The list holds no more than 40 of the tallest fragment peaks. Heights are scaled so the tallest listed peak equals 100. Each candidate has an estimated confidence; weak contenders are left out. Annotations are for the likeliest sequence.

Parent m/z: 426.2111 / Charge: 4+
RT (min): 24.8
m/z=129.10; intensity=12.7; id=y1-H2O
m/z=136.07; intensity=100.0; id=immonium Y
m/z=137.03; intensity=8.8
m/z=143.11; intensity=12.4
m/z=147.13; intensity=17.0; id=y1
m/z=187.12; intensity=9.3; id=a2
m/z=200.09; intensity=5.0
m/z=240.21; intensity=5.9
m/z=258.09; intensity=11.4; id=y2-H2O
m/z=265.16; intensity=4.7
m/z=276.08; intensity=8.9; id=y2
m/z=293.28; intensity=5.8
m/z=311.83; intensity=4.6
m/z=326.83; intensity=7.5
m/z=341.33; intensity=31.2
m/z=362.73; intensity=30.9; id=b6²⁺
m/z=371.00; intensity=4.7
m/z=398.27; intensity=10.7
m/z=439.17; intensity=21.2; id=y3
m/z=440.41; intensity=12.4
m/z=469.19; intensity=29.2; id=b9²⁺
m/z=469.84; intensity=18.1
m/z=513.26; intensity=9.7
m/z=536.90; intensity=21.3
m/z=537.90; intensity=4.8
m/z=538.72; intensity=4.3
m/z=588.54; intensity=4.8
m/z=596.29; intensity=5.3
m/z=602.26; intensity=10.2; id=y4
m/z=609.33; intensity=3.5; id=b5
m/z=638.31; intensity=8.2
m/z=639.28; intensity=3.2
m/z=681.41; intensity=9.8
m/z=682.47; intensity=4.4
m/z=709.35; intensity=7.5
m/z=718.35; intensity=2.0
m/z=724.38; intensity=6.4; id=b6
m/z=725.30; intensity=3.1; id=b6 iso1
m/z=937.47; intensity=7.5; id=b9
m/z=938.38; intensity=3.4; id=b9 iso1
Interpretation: TIRTHDVGGYYYEK
Estimated confidence: very high
Other contenders: none close
Mods: none; Precursor error: -0.3 ppm; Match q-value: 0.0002; From protein: Microtubule-associated protein 1B (Map1b, P14873); Residues: 1891-1904; Organism: Mus musculus; Neutral mass: 1700.815 Da; Residues the ladder does not order: T1-H5, V7-G9

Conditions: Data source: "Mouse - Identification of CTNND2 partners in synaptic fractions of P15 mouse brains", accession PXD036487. Species sampled: Mus musculus. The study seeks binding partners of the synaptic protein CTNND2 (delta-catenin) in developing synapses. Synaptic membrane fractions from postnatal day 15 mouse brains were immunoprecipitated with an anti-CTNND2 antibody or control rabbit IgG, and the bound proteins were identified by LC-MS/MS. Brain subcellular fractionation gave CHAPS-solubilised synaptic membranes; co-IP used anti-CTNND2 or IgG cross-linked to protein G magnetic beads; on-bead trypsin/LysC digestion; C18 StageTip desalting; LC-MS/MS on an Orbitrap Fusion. Conditions of this sample: strain: Swiss; material: brain synaptic membrane fraction; time: postnatal day 15. Digested with trypsin. Note that the data were acquired on Orbitrap Fusion with HCD fragmentation. Low-resolution MS/MS; allow 0.5 m/z on fragment masses.